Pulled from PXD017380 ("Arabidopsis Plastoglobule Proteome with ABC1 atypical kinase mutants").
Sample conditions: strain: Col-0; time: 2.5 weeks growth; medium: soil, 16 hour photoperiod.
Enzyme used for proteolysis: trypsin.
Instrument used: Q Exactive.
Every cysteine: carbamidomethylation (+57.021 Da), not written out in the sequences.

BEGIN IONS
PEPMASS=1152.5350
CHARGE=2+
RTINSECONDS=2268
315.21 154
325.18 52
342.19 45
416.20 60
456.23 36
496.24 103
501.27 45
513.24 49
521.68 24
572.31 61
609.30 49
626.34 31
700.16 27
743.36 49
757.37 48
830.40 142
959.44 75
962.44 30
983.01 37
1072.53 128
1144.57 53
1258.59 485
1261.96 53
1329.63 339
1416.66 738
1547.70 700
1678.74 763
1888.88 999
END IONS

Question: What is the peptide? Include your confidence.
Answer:
  MGINPIMMSAGELESGNAGEPAK (very strong, 99%)

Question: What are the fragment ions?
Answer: y19 at 1888.88, y17 at 1678.74, y15 at 1416.66, y16 at 1547.70, y13 at 1258.59, y14 at 1329.63, y3 at 315.21, y9 at 830.40, y11 at 1072.53, y10 at 959.44, y6 at 572.31, b4 at 416.20, internal INP at 325.18, b5 at 513.24, b6-NH3 at 609.30, y8 at 743.36, b7 at 757.37, y5 at 501.27, internal NPIM at 456.23, b6 at 626.34